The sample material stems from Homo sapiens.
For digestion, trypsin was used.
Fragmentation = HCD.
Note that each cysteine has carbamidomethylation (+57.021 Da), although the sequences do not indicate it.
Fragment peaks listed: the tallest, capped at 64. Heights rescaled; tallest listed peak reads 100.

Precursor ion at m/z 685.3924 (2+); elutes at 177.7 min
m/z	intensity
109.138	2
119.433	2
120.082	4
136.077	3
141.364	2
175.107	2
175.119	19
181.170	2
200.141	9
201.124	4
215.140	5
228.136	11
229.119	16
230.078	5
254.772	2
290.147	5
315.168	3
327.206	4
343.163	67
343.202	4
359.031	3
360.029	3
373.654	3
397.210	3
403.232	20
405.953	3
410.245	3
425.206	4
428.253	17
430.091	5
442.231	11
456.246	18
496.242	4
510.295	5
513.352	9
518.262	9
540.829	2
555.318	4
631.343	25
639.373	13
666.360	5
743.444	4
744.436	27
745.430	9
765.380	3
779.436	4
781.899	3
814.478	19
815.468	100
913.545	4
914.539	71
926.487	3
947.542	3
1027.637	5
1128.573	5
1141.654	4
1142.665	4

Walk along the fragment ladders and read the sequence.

Precursor: m/z 685.3924; charge: 2+; neutral mass: 1368.770 Da.

For the y series, read from the C-terminus and start from water plus a proton (19.018):
y1 175.119: +156.101 = R
y2 290.147: +115.028 = tentatively D
y3 403.232: +113.085 = L/I
y4 518.262: +115.030 = D
y5 631.343: +113.081 = L/I
y6 744.436: +113.093 = L/I
y7 815.468: +71.032 = A
y8 914.539: +99.071 = V
y10 1141.654: +227.115 = possibly L/I + N, or Q + V (order not shown)
Delta mass, final y ion to intact peptide (MH+): 228.12 = possibly D + L/I, or E + V (order not shown)

b ladder (N-terminus first), start = proton (1.007):
b2 229.119: +228.112 = possibly D + L/I, or E + V, or M + P (order not shown)
b3 343.163: +114.044 = N
b4 456.246: +113.083 = L/I
b5 555.318: +99.072 = V

That gives [gap 228.112]NLVALLDL[gap 115.028]R; these steps do not settle the rest. Mass does not tell L from I, so L stands for either.

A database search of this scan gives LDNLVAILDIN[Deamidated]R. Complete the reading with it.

LD accounts for the 228.112 gap (calc. 228.111).
N[Deamidated] accounts for the 115.028 gap (calc. 115.027).
Calculated mass 1368.761 Da; observed 1368.770 Da.

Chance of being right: 99%
Matched peaks: 175.119: y(1), 200.141: int. NL-CO, 201.124: a(2), 228.136: int. NL, 229.119: b(2), 230.078: int. DN, 290.147: y(2), 315.168: a(3), 327.206: int. NLV, 343.163: b(3), 403.232: y(3), 428.253: a(4), 442.231: int. DNLV, 456.246: b(4), 518.262: y(4), 555.318: b(5), 631.343: y(5), 744.436: y(6), 815.468: y(7), 914.539: y(8), 1141.654: y(10), 1142.665: y(10)+i